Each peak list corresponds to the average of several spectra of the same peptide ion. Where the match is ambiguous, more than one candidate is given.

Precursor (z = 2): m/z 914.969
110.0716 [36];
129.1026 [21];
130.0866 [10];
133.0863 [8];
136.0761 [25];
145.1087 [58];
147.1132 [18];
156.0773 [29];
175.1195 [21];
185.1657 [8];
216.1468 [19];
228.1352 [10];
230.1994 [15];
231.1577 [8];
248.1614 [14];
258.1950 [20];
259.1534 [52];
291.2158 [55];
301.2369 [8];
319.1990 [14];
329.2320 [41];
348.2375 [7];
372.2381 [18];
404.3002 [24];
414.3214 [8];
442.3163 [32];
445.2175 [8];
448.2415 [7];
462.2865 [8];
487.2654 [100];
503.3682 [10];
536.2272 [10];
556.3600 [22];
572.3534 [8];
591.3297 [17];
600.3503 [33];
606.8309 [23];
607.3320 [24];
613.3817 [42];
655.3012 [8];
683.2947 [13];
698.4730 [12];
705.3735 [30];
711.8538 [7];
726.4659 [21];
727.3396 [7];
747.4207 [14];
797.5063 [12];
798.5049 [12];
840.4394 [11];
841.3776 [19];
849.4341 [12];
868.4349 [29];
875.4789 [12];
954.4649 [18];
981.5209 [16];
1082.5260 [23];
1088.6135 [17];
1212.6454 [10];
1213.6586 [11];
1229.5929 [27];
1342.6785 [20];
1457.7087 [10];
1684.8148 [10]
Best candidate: (itraq4)-NIDLFQINNTSYSR
Assignment confidence: 99%
Modified residues: an iTRAQ 4-plex tag on the N-terminus; Theoretical neutral mass: 1827.9237 Da; Share of listed intensity explained: 37%
Peak annotations:
* 175.1195 = y1
* 727.3396 = y6
* 841.3776 = y7
* 954.4649 = y8
* 1082.5260 = y9
* 1229.5929 = y10
* 1342.6785 = y11
* 1457.7087 = y12
* 259.1534 = b1
* 372.2381 = b2
* 487.2654 = b3
* 600.3503 = b4
* 747.4207 = b5
* 875.4789 = b6
* 231.1577 = a1
* 572.3534 = a4
* 136.0761 = imm Y
* 145.1087 = intact tag

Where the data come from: The biological material was derived from Plasmodium falciparum. Spectra were acquired by HCD fragmentation.